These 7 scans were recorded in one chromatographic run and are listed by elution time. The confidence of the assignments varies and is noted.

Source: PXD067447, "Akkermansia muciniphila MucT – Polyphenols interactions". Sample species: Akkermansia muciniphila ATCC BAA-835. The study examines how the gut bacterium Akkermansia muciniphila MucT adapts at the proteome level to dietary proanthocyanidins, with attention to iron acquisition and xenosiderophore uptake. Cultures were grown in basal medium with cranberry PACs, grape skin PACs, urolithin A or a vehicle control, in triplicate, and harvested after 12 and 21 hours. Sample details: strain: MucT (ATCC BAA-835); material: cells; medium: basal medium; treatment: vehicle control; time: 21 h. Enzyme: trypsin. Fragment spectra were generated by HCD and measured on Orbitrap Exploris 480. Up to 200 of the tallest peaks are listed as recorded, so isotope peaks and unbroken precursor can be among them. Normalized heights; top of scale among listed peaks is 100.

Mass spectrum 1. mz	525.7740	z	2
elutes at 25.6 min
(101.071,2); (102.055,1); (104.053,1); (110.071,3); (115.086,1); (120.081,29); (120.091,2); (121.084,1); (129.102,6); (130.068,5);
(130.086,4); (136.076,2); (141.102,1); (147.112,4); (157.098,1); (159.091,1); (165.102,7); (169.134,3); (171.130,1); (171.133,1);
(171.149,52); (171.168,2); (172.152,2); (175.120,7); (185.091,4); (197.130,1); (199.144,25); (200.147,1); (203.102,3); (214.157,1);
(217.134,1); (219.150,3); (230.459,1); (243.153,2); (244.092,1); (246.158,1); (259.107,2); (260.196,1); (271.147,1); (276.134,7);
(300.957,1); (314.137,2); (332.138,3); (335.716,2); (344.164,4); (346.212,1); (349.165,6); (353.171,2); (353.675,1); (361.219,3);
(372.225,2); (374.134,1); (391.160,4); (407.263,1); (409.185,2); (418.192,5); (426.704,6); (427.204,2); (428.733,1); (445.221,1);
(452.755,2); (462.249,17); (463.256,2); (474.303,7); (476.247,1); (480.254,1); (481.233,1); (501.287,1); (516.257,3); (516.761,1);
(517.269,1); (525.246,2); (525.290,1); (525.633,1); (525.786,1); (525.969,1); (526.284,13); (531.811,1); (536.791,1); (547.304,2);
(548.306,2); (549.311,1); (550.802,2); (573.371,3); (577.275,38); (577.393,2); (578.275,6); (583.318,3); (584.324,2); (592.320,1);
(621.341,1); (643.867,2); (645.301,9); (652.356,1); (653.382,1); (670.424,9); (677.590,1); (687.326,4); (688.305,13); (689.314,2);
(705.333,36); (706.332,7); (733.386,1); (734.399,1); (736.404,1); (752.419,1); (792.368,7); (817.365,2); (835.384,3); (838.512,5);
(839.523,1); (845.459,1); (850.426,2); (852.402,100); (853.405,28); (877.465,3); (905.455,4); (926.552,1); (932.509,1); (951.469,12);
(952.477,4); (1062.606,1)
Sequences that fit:
- VVFQDLC(pam)R | likely
What each peak is: y6 852.402; a2 171.149; y4 577.275; y5 705.333; immonium F 120.081; y6+i 853.405; b2 199.144; y3 462.249; y5-NH3 688.305; y7 951.469; FQ internal 276.134; y5+i 706.332; y1 175.120; y4+i 578.275; y6^2 426.704; y2 349.165; y6-NH3^2 418.192; FQD internal 391.160; y5-H2O^2 344.164; y7+i 952.477; y5-H2O 687.326; y6-NH3 835.384; y2-NH3 332.138; a2+i 172.152; y5-NH3+i 689.314; y5^2 353.171; y6^2+i 427.204; y3+i 463.256; immonium Q 101.071; immonium F+i 121.084; b3 346.212; b2+i 200.147; QD internal 244.092; y3-NH3 445.221; y5^2+i 353.675

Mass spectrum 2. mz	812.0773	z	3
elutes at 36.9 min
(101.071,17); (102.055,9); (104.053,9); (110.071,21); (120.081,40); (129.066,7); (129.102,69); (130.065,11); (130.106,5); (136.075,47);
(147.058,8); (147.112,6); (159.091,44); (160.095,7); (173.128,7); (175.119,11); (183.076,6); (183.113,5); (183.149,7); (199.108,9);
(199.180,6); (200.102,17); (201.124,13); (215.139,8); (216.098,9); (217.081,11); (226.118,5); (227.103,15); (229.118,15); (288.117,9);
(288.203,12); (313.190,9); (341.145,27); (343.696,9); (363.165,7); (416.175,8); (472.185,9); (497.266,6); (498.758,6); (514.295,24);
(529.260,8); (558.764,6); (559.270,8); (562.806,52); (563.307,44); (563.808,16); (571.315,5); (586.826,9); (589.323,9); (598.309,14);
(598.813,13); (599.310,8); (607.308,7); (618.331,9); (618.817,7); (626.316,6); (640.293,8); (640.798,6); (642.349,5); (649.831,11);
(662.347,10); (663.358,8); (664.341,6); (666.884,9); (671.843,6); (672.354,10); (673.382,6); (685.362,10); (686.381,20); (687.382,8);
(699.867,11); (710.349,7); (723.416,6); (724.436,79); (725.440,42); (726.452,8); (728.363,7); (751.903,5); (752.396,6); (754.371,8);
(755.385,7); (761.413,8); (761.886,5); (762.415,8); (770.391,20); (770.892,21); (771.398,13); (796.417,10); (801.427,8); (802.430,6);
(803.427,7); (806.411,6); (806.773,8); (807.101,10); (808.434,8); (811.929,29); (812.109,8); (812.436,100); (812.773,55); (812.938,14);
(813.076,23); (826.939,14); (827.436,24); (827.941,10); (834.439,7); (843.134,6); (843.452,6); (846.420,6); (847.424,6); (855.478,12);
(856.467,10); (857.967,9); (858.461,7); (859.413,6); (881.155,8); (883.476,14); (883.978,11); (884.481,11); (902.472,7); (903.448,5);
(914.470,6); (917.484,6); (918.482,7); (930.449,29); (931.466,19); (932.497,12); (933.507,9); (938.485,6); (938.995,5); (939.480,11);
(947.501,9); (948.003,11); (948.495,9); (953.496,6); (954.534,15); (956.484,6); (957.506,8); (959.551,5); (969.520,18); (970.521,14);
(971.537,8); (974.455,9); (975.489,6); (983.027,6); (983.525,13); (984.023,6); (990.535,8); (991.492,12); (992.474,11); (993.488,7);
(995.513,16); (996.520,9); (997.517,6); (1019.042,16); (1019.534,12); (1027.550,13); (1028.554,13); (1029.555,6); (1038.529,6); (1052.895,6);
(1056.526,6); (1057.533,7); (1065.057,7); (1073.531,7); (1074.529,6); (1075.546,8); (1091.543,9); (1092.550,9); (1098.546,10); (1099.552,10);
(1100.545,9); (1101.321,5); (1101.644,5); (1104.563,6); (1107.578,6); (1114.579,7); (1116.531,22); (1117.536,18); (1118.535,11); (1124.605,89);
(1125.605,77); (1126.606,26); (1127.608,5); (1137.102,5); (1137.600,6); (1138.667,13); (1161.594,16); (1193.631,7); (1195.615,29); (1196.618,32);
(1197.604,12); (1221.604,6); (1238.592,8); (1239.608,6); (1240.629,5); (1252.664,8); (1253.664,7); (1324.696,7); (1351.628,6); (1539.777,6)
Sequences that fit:
- EQVQKDYTVFPENMPLPELR isolated at M+1 | very likely
What each peak is: y6 724.436; immonium Y 136.075; y6+i 725.440; immonium F 120.081; y10+i 1196.618; y10 1195.615; PEN internal 341.145; y4 514.295; y8 969.520; immonium Q 101.071; y8+i 970.521; y10^2 598.309; y10^2+i 598.813; y7 855.478; y2 288.203; b8 992.474; y1 175.119; y9 1098.546; y9+i 1099.552; b8-H2O 974.455; b9+i 1092.550; b9 1091.543; immonium M 104.053; a1 102.055; PENM internal 472.185; y10^2+2i 599.310; b10 1238.592; y11-H2O 1324.696; b6 728.363; b6-H2O 710.349; b18^2 1073.531; y11^2 671.843; b10-NH3 1221.604; y4-NH3 497.266

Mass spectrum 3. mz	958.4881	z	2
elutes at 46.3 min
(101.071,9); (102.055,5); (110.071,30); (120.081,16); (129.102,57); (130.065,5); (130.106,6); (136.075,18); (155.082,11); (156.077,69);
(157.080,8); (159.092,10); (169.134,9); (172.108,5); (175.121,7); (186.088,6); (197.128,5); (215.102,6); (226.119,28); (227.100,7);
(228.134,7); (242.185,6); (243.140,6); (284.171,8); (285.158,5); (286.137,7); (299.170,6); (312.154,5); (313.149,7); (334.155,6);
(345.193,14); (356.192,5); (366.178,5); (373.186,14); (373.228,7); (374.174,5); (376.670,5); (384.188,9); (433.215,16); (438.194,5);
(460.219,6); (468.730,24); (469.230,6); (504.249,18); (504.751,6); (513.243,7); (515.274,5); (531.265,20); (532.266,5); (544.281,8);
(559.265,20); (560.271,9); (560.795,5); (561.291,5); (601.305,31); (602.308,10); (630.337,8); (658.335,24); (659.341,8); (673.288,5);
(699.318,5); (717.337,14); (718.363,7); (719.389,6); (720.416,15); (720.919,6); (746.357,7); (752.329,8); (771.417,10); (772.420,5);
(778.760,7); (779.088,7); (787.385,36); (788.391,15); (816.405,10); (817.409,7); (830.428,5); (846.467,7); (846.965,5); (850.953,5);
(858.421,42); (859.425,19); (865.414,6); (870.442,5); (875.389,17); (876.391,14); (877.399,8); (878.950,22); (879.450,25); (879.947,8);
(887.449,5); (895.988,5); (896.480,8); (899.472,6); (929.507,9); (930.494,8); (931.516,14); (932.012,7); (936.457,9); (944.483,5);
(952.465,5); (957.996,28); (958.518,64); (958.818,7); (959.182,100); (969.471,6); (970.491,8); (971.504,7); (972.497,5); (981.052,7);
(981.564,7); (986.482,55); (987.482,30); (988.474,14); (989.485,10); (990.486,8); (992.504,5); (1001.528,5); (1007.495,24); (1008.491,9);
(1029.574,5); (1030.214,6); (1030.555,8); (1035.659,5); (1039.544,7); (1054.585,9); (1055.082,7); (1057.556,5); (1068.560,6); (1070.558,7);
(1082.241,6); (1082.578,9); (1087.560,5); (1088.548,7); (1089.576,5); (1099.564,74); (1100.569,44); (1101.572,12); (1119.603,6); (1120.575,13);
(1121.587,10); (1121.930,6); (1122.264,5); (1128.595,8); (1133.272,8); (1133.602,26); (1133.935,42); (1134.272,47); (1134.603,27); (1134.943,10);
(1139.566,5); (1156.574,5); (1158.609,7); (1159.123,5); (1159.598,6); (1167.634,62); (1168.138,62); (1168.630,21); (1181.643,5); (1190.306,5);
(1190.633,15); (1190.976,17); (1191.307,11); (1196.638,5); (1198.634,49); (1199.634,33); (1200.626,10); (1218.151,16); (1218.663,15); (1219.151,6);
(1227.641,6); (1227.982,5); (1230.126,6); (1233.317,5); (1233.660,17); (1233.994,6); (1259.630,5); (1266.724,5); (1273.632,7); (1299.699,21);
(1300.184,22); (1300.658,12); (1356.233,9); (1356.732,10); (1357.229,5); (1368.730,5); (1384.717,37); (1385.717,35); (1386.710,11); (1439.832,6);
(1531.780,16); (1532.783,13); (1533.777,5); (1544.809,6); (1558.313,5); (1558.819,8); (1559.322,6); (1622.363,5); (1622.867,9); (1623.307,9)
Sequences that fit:
- ASPGAFWVIQAWGGNPTR isolated at M+1 | near certain
What each peak is: y10 1099.564; y9 986.482; y11 1198.634; y10+i 1100.569; y8 858.421; y12 1384.717; y7 787.385; y12+i 1385.717; y11+i 1199.634; y6 601.305; y9+i 987.482; PGA internal 226.119; y16^2+i 879.450; PGAFWV internal 658.335; y16^2 878.950; PGAFW internal 559.265; y8+i 859.425; immonium F 120.081; y13 1531.780; y7+i 788.391; PGAF internal 373.186; b7 717.337; y13+i 1532.783; y10+2i 1101.572; y12+2i 1386.710; b8 816.405; immonium W 159.092; y11+2i 1200.626; y6+i 602.308; immonium Q 101.071; b5 384.188; PGAFW internal+i 560.271; PGAFWV internal+i 659.341; y16^2+2i 879.947; y5 544.281; b4 313.149; b8+i 817.409; a3 228.134; b6-H2O 513.243; b10-H2O 1039.544; y1 175.121; y3-NH3 356.192; b5-H2O 366.178; y16-NH3^2 870.442; a4 285.158; b10 1057.556; y15^2 830.428; y13+2i 1533.777

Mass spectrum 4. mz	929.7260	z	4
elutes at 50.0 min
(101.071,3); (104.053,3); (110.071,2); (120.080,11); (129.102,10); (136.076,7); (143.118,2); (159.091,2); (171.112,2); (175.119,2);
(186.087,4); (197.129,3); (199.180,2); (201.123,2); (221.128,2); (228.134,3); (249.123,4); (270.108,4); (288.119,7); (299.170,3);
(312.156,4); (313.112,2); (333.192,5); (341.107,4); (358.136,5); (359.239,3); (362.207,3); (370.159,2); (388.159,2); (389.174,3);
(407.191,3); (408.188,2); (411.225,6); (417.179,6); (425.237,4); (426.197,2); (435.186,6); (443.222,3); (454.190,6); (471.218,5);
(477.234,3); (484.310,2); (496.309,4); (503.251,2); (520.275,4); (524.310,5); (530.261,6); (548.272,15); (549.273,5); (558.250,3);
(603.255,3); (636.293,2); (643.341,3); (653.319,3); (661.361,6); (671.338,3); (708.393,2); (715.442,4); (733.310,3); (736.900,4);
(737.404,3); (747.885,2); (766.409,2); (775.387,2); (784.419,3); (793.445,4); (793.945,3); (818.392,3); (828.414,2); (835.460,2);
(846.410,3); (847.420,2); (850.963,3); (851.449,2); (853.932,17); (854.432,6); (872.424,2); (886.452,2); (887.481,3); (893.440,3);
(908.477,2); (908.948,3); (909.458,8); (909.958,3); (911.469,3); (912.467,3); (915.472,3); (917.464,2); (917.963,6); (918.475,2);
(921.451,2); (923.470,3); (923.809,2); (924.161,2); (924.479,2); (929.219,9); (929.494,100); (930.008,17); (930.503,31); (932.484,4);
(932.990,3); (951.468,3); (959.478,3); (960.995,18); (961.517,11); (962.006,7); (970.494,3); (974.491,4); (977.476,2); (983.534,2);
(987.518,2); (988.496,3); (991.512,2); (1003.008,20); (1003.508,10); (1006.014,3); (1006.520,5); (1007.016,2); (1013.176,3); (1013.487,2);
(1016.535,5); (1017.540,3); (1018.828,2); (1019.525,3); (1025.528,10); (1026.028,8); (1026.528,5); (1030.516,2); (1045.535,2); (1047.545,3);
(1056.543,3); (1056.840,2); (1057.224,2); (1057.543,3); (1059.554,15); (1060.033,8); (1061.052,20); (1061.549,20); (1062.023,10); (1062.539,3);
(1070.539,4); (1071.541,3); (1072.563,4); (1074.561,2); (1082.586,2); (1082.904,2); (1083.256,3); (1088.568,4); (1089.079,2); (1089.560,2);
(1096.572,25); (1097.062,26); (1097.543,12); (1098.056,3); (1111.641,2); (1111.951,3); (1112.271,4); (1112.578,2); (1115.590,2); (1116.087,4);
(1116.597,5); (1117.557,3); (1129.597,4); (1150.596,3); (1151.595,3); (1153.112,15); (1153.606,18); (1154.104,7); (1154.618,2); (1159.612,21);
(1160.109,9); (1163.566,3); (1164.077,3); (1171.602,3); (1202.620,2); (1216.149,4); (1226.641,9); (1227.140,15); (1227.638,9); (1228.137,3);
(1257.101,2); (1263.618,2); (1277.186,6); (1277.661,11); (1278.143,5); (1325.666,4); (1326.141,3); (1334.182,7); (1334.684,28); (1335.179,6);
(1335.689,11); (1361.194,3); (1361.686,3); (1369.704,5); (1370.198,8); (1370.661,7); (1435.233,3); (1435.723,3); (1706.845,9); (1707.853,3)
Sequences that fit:
- ADTFLIGGAMANTFLAAEGYDLGASKIEGDKLDLAR isolated at M+1 | near certain
What each peak is: y25^2+i 1334.684; y21^2 1096.572; y20^2+i 1061.549; y20^2 1061.052; y22^2+i 1153.606; y18^2 960.995; y22^2 1153.112; b5 548.272; y23^2+i 1227.140; immonium F 120.080; y25^2+3i 1335.689; y19^2 1025.528; y23^2+2i 1227.638; y23^2 1226.641; y26^2+i 1370.198; y19^2+i 1026.028; y25^2 1334.182; y22^2+2i 1154.104; immonium Y 136.076; b3 288.119; b4 435.186; y24^2 1277.186; b6 661.361; b4-H2O 417.179; y25^2+2i 1335.179; b5-H2O 530.261; y9 1016.535; b5+i 549.273; y19^2+2i 1026.528; y26^2 1369.704; a5 520.275; y14^2 736.900; b3-H2O 270.108; y17^2 932.484; GGA internal 186.087; y15^2 793.445; y25-NH3^2 1325.666; y6 715.442; y16^2 850.963; y8 887.481; y14^2+i 737.404; a4 407.191; IGGA internal 299.170; b6-H2O 643.341; y26-NH3^2+i 1361.686; y15^2+i 793.945; IGG internal 228.134; y3 359.239; y27^2+i 1435.723; TFL internal 362.207; y26-NH3^2 1361.194; y31^3 1056.543; y9+i 1017.540; immonium M 104.053; y23^2+3i 1228.137; y27^2 1435.233; DTFL internal 477.234; b10-H2O 959.478; y17^2+i 932.990; b11-H2O 1030.516; y30^3 1018.828; y13^2 708.393; y1 175.119; b13 1263.618; b8 775.387; y10-NH3 1112.578; b10 977.476; b9-H2O 828.414

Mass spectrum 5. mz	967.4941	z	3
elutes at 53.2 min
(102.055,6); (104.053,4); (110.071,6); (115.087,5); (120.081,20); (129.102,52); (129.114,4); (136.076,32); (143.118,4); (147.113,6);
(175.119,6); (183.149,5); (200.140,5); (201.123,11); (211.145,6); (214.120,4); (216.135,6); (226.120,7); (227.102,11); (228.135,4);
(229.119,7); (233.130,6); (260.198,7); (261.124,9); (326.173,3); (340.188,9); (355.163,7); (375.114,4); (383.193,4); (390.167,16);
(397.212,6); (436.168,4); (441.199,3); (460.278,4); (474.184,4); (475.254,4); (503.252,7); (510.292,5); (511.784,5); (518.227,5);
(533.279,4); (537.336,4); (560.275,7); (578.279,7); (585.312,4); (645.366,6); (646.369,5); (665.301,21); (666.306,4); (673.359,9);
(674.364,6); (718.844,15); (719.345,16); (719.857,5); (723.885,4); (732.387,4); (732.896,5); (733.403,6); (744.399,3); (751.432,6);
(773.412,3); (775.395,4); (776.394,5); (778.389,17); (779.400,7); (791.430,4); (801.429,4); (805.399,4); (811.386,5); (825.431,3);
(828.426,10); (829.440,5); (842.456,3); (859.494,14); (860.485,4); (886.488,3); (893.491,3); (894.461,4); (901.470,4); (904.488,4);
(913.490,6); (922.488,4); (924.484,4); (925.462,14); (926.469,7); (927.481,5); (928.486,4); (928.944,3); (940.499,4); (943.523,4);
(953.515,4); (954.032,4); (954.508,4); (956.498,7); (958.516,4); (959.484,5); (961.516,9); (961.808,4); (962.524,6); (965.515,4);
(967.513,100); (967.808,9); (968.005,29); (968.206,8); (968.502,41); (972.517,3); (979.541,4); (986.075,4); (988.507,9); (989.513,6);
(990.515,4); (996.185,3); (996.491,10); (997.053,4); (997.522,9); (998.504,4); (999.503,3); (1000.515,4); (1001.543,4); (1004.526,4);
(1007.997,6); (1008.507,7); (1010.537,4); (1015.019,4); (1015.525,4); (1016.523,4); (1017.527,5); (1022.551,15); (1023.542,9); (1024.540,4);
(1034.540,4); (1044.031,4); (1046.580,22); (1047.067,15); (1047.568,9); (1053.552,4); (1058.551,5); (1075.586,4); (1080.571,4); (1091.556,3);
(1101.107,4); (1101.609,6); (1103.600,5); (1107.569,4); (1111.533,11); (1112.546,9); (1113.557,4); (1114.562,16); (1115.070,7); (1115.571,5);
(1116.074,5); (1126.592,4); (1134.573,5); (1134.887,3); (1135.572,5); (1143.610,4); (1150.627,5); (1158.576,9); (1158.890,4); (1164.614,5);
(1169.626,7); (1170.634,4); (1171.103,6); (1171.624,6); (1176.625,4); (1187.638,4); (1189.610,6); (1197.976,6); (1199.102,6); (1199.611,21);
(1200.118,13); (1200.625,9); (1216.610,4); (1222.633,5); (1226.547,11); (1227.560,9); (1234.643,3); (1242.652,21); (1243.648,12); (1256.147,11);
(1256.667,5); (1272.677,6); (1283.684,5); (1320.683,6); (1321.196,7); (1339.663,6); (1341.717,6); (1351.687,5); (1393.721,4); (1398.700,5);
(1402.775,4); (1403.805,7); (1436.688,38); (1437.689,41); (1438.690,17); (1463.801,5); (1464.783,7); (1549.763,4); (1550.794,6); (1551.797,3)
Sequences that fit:
- YPELGISLDFSKLPLDDAFLSSMQGR isolated at M+1 | near certain
What each peak is: y13+i 1437.689; y13 1436.688; immonium Y 136.076; y22^2+i 1199.611; y6 665.301; immonium F 120.081; y13+2i 1438.690; y7 778.389; b3 390.167; y13^2+i 719.345; y13^2 718.844; y8 925.462; y22^2+2i 1200.118; y11 1226.547; y10 1111.533; y9 996.491; b2 261.124; PEL internal 340.188; y10+i 1112.546; y22^2+3i 1200.625; b9 988.507; b6 673.359; y11+i 1227.560; y5 578.279; b5 560.275; y8+i 926.469; y17^2 956.498; b4 503.252; a6 645.366; y1 175.119; y22^2 1199.102; a2 233.130; PELG internal 397.212; b6+i 674.364; immonium E 102.055; b9+i 989.513; a6+i 646.369; PELGI internal 510.292; b13 1463.801; a4 475.254; b9+2i 990.515; y6+i 666.306; b13^2 732.387; y10+2i 1113.557; immonium R 129.114; y14 1549.763; immonium M 104.053; b13-NH3^2 723.885; y14^2 775.395; PLDD internal 441.199; PLD internal 326.173

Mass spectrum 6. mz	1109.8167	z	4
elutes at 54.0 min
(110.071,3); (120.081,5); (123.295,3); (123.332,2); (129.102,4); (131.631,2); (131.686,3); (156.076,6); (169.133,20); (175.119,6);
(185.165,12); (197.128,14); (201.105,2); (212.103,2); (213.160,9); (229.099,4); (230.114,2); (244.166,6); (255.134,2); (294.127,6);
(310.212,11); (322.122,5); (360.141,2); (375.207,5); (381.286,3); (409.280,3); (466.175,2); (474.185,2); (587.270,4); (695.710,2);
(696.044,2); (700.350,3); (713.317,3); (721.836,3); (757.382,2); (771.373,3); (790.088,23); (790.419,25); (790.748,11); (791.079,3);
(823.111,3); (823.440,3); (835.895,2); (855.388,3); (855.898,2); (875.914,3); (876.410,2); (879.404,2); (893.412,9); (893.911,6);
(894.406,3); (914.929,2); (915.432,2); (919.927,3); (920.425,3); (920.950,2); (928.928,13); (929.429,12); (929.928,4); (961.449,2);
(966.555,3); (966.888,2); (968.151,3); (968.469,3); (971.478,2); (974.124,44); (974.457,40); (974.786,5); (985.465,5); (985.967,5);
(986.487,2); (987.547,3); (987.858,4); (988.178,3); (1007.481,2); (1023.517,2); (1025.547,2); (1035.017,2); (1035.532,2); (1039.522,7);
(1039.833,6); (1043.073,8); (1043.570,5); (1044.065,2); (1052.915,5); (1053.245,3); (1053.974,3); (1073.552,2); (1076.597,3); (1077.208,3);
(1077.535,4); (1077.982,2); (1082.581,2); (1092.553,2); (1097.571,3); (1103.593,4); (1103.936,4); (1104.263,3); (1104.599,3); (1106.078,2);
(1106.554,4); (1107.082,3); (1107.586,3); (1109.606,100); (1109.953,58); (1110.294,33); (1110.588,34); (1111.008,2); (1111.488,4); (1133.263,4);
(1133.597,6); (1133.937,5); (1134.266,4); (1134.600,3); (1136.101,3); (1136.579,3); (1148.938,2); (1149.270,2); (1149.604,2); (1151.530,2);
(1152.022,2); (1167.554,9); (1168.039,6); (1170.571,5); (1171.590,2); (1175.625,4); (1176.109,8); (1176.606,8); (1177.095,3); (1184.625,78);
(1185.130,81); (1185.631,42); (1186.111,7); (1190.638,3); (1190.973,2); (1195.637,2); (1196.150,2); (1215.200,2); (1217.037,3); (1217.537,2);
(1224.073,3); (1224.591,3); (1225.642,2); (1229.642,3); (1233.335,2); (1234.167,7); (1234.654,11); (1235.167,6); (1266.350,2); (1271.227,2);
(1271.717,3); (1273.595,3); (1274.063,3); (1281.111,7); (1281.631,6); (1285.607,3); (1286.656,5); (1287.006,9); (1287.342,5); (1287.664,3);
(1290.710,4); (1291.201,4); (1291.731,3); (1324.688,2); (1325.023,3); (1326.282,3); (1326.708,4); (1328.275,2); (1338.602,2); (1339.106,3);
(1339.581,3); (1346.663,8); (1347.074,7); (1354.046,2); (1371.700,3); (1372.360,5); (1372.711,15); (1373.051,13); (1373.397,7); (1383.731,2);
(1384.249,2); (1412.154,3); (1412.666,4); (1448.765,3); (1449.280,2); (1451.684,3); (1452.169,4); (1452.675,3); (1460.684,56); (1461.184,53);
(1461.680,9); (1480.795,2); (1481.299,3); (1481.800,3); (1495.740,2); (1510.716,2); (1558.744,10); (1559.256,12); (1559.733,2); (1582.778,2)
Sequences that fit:
- FC(pam)GSLGDQIHEIAVEDALVPGEPFWSNYVRGVLANLHRR | toss-up
What each peak is: y20^2+i 1185.130; y20^2 1184.625; y20^2+2i 1185.631; y20^3+i 790.419; y20^3 790.088; b17^2 928.928; b17^2+i 929.429; LVP internal 310.212; y20^3+2i 790.748; b22-H2O^2 1167.554; b16^2 893.412; y20-NH3^2+i 1176.606; y20-NH3^2 1176.109; y17^2 1043.073; y21^2 1234.167; b22-NH3^2 1168.039; a2 294.127; b16^2+i 893.911; y1 175.119; immonium F 120.081; y6-NH3^2 375.207; b2 322.122; y17^2+i 1043.570; b18^2 985.465; y34^3 1286.656; b18^2+i 985.967; y37^3 1372.360; y22^2 1290.710; y20-H2O^2 1175.625; b17^2+2i 929.928; b10-H2O 1111.488; y22^2+i 1291.201; b17-H2O^2 919.927; y20^3+3i 791.079; b17-H2O^2+i 920.425; y21^3+i 823.440; y19^2 1136.101; y21^3 823.111; b13^2 721.836; b16^2+2i 894.406; b13-NH3^2 713.317; immonium H 110.071; b14^2 771.373; y17^3+i 696.044; b19^2 1035.017; y17^2+2i 1044.065; b4 466.175; y17^3 695.710; y30^3 1148.938; y30^3+i 1149.270; b15^2 835.895; y30^3+2i 1149.604; y24^2 1383.731; y21-NH3^2 1225.642

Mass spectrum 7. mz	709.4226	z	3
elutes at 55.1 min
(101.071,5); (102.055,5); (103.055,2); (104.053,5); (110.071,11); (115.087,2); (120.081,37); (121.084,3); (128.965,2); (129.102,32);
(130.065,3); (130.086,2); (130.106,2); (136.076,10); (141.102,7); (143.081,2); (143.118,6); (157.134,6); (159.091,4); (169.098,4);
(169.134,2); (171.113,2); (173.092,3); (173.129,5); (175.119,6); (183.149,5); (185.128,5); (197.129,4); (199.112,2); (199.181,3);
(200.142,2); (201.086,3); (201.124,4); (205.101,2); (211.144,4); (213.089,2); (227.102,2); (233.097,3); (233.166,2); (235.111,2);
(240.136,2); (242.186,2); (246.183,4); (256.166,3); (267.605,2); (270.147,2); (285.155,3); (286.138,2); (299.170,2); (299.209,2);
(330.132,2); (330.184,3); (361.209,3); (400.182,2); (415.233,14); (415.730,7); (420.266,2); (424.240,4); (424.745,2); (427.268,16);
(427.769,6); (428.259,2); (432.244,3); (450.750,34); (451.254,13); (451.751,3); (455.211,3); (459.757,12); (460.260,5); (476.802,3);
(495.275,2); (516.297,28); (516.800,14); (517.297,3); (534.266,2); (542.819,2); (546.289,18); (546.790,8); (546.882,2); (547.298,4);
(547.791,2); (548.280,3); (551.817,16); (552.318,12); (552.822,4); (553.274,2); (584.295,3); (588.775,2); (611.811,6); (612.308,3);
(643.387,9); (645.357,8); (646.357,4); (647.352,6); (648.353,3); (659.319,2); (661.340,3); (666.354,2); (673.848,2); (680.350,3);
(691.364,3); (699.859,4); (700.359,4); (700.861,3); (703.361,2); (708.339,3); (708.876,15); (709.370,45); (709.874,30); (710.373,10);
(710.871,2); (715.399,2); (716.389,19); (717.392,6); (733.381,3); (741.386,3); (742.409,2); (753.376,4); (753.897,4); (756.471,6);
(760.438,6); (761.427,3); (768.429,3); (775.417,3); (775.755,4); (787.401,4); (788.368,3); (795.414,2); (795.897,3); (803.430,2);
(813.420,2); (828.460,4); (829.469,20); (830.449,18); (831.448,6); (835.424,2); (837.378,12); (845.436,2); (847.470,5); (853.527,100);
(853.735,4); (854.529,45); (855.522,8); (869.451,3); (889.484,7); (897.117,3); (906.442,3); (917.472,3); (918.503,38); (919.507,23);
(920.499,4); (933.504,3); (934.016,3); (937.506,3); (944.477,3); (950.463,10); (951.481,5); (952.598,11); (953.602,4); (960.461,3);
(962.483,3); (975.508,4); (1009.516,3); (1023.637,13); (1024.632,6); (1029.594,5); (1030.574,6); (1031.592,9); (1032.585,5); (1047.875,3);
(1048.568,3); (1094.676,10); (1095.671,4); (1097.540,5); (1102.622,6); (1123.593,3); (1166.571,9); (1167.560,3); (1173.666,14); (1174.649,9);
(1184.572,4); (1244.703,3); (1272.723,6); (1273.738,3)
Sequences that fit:
- RFETILSALAAVPLNLAVAR isolated at M+1 | near certain
What each peak is: y8 853.527; y8+i 854.529; b8 918.503; immonium F 120.081; b8-H2O^2 450.750; b9^2 516.297; b8+i 919.507; b7-H2O 829.469; b7-NH3 830.449; y8^2 427.268; b10^2 551.817; b11 1173.666; b7-H2O^2 415.233; b9^2+i 516.800; b8-H2O^2+i 451.254; y10 1023.637; b8^2 459.757; b10^2+i 552.318; y9 952.598; y11 1094.676; y6 643.387; b9 1031.592; b7-H2O^2+i 415.730; AL-CO internal 157.134; y8^2+i 427.769; y10+i 1024.632; b12 1272.723; y7 756.471; b7-NH3+i 831.448; b10 1102.622; y1 175.119; b5 647.352; b6 760.438; AV-CO internal 143.118; AL internal 185.128; b7 847.470; PL-CO internal 183.149; b8^2+i 460.260; LS-CO internal 173.129; immonium E 102.055; b10^2+2i 552.822; PL internal 211.144; LS internal 201.124; VP internal 197.129; y9+i 953.602; y11+i 1095.671; b7^2 424.240; b12+i 1273.738; b9^2+2i 517.297; immonium F+i 121.084; y9^2 476.802; ALA internal 256.166; b5+i 648.353; b7^2+i 424.745; b4 534.266; AA internal 143.081; AV internal 171.113; AA-CO internal 115.087; NLA internal 299.170; b10-H2O^2 542.819; VP-CO internal 169.134